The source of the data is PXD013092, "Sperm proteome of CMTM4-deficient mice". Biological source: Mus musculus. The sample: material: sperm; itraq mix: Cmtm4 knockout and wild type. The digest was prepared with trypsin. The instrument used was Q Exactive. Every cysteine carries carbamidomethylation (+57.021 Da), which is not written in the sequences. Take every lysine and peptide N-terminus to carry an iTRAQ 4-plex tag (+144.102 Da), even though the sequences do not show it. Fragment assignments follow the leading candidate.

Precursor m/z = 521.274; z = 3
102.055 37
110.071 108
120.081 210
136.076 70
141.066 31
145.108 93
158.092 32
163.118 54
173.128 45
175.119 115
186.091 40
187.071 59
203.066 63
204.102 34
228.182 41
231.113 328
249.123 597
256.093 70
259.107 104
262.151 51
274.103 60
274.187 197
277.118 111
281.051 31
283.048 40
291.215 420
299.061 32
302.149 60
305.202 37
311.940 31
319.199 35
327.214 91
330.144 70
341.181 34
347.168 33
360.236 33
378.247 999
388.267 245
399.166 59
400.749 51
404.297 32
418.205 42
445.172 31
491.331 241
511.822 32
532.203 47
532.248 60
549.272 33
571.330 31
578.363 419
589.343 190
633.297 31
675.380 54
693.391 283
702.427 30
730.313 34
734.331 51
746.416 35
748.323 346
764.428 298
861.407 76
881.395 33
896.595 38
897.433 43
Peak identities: 175.12 y1, 274.19 y2, 734.33 y6, 881.40 y7, 158.09 y1-NH3, 102.06 E immonium, 120.08 F immonium, 136.08 Y immonium, 145.11 cleaved tag
Candidate sequences:
  KTYFSEEDVR - 90%
Modified residues: only the fixed ones | Chemical formula: C64[13C]6H108N16[15N]2O22 | Calculated mass: 1560.8028 Da | Intensity explained: 11% | From protein: NLR family member X1 (Nlrx1, Q3TL44) | Taxon: Mus musculus | Measured neutral mass: 1560.800 Da